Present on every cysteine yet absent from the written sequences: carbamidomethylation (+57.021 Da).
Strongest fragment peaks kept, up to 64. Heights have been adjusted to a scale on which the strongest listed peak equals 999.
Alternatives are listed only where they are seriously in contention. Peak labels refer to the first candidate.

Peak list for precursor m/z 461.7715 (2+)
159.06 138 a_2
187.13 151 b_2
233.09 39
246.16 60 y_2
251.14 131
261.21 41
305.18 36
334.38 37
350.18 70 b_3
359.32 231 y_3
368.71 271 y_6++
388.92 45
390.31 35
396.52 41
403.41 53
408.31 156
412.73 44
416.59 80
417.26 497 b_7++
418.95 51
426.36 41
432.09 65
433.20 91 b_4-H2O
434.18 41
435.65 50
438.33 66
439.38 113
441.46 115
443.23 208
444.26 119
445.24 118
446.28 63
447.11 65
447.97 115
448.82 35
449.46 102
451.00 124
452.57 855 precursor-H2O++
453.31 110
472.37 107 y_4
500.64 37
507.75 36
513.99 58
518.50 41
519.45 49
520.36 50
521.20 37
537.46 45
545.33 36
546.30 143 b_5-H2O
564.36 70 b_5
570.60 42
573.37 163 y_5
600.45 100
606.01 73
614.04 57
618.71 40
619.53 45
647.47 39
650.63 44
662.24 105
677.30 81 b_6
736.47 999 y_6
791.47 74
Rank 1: SVYTILRA - 99%
Modified residues: none
Calculated mass: 921.5284 Da
Bond coverage: 6 of 7
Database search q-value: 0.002
Protein's organism: Bacillus subtilis
Measured neutral mass: 921.528 Da
Order not shown by the fragments: S1-V2

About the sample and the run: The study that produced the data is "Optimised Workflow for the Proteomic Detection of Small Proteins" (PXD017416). The biological source of the sample is Bacillus subtilis subsp. subtilis str. 168. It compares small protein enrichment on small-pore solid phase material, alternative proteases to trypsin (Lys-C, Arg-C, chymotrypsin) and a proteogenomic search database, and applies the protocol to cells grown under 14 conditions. Sample conditions: strain: 168 trp+; material: cells (intracellular proteins); extract: Lys-C digest; method: LTQ Orbitrap Elite, CID. The peptides come from proteins digested with trypsin. Ion dissociation was performed by CID. Fragment masses are of low resolution, good to about 0.5 m/z.